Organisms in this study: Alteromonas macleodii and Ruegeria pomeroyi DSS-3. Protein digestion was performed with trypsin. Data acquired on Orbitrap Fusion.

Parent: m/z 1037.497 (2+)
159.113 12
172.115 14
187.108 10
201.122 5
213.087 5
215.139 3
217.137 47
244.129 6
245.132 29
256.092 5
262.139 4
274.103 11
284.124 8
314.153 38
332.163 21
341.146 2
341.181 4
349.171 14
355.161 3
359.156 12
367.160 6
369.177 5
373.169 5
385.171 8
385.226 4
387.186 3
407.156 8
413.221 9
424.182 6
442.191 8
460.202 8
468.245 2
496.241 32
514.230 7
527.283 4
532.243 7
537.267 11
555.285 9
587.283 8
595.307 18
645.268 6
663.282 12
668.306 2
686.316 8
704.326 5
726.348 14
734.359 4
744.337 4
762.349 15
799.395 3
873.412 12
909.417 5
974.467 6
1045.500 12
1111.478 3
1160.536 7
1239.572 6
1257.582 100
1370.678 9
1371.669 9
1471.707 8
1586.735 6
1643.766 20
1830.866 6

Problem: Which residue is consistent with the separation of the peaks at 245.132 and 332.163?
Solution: For a gap of 87.031, the match is serine (S), with residue mass 87.032.

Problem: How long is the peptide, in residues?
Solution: Residue count: 19.

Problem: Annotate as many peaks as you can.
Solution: 262.139 is y2 +DK; 349.171 is y3 +S; 496.241 is y4 +F; 595.307 is y5 +V; 726.348 is y6 +M; 873.412 is y7 +F; 974.467 is y8 +T; 1045.500 is y9 +A; 1160.536 is y10 +D; 1257.582 is y11 +P; 1370.678 is y12 +L; 1471.707 is y13 +T; 1586.735 is y14 +D; 1643.766 is y15 +G; 245.132 is b2 +MI; 332.163 is b3 +S; 704.326 is b7; 244.129 is y2-H2O; 1239.572 is y11-H2O; 314.153 is b3-H2O; 413.221 is b4-H2O; 686.316 is b7-H2O; 799.395 is b8-H2O; 217.137 is a2; 159.113 is internal SV-CO; 187.108 is internal SV; 201.122 is internal IS; 213.087 is internal PD; 215.139 is internal TL; 256.092 is internal GDT-H2O; 274.103 is internal GDT; 284.124 is internal PDA; 359.156 is internal SVGD; 373.169 is internal VGDT; 385.171 is internal PDAT; 387.186 is internal GDTL; 532.243 is internal PDATF; 663.282 is internal PDATFM; 1371.669 is y12 M+1

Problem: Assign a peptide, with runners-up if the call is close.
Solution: MISVGDTLPDATFMVFSDK
Match probability: 99%